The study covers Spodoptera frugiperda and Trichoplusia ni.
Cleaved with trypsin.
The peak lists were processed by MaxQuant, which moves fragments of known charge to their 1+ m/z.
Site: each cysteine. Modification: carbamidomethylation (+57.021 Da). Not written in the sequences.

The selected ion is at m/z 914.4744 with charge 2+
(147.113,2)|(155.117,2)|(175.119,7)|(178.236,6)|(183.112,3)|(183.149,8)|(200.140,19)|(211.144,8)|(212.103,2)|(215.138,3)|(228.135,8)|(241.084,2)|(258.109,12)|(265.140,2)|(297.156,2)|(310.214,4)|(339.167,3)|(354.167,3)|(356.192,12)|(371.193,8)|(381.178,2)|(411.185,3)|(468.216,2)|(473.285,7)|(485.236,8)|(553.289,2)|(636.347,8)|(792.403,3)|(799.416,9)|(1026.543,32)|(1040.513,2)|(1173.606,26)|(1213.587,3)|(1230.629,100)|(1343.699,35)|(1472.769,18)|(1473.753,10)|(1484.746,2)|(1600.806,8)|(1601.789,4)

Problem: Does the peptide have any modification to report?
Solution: Negative.

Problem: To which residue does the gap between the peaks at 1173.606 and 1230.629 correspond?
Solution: The residue matching the gap of 57.023 is glycine (G), residue mass 57.021.

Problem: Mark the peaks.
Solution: 175.119 (y1 +R), 473.285 (y4 +GLQ), 636.347 (y5 +Y), 799.416 (y6 +Y), 1026.543 (y8 +IN), 1173.606 (y9 +F), 1230.629 (y10 +G), 1343.699 (y11 +L), 1472.769 (y12 +E), 1600.806 (y13 +Q), 228.135 (b2 +NL), 356.192 (b3 +Q), 485.236 (b4 +E), 1213.587 (y10-NH3), 792.403 (y13-NH3(2+)), 339.167 (b3-NH3), 468.216 (b4-NH3), 200.140 (a2), 258.109 (internal QE), 371.193 (internal LQE)

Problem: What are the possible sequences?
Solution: NLQELGFINYYGLQR, 0.99

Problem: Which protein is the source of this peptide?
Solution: Pseudouridylate synthase 7 homolog (LOC113495350, A0A7E5VNC8, Trichoplusia ni), residues 350 to 364.